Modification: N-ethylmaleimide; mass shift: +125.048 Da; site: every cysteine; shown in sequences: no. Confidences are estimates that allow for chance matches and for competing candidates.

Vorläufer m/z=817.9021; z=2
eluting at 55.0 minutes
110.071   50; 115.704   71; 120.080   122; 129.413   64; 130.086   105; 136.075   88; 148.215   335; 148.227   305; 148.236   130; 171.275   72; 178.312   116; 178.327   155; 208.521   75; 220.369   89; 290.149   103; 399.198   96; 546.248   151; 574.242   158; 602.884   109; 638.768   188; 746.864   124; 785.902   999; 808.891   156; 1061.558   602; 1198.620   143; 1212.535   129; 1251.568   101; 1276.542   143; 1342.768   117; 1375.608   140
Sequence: AAFM[+15.9949]HPQFNTDVLK
Probability: 0.90
Elemental formula: C74H111N19O21S; Monoisotopic mass: 1633.7923 Da; Explained intensity: 63%; Cleavages seen: 6 of 13; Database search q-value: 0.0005; Neutral mass: 1633.790 Da
Marked peaks:
110.071   50 "immonium H"; 115.704   71 "?"; 120.080   122 "immonium F"; 129.413   64 "?"; 130.086   105 "y1-NH3"; 136.075   88 "?"; 148.215   335 "?"; 148.227   305 "?"; 148.236   130 "?"; 171.275   72 "?"; 178.312   116 "?"; 178.327   155 "?"; 208.521   75 "?"; 220.369   89 "?"; 290.149   103 "b3"; 399.198   96 "?"; 546.248   151 "a5"; 574.242   158 "b5"; 602.884   109 "?"; 638.768   188 "b11++"; 746.864   124 "y12++"; 785.902   999 "precursor-CH4SO++"; 808.891   156 "precursor-H2O++"; 1061.558   602 "y9"; 1198.620   143 "y10"; 1212.535   129 "b11-CH4SO"; 1251.568   101 "?"; 1276.542   143 "b11"; 1342.768   117 "?"; 1375.608   140 "b12"

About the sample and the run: Species in the dataset: Yarrowia lipolytica and Rhodotorula toruloides. Sample conditions: strain: IFO0880; material: cells; method: label-free data-dependent acquisition, Orbitrap Fusion Lumos. Peptides were generated by digestion with trypsin. Peptides were fragmented with HCD.